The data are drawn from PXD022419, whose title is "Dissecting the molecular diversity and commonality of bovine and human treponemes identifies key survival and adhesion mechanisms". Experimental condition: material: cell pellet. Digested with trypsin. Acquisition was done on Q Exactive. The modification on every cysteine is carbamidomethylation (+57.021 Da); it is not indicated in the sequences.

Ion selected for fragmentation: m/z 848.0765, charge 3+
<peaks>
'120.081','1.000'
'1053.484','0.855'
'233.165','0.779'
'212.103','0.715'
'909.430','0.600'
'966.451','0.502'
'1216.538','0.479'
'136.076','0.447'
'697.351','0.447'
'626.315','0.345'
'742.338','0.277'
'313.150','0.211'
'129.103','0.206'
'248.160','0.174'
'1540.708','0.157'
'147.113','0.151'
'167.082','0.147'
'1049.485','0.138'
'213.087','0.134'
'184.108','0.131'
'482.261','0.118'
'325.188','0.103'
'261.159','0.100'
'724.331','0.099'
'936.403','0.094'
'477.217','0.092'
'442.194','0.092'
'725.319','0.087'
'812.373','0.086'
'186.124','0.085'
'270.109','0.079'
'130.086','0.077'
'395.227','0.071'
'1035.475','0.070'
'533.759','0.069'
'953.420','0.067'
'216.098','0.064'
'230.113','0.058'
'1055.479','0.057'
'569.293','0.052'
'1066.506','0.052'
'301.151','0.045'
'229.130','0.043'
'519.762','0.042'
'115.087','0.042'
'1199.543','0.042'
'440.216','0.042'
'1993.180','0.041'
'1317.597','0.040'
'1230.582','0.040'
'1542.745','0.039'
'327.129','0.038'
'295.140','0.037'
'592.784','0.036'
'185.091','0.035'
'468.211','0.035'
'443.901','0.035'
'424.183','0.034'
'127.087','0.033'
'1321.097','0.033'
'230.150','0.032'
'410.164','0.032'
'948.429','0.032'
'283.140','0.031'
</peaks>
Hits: {"FIPNTEGKDPNLYSGPDAGSSFTK": "confident, 99%"}
Modified residues: none
Molecular formula: C113H168N28O39
Precursor error: +2.1 ppm
Backbone bonds with an ion: 13 of 23
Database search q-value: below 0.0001
Measured neutral mass: 2541.208 Da
Order not shown by the fragments: F1-I2, P3-L12
Assigned peaks:
- immonium F, 120.081
- y1-H2O, 129.103
- y1-NH3, 130.086
- immonium Y, 136.076
- y1, 147.113
- internal PN-CO, 184.108
- internal DP-CO, 185.091
- internal GK, 186.124
- internal PN, 212.103
- internal DP, 213.087
- internal NT, 216.098
- y2-H2O, 230.150
- a2, 233.165
- y2, 248.160
- b2, 261.159
- internal GPD, 270.109
- internal PNT-H2O, 295.140
- internal GKD, 301.151
- internal PNT, 313.150
- internal IPN, 325.188
- internal DPN, 327.129
- y3, 395.227
- internal DPNL, 440.216
- internal PNTE, 442.194
- y4, 482.261
- y5, 569.293
- y6, 626.315
- y7, 697.351
- b7-NH3, 742.338
- y8, 812.373
- y9, 909.430
- y10, 966.451
- y11-H2O, 1035.475
- y11, 1053.484
- y12, 1216.538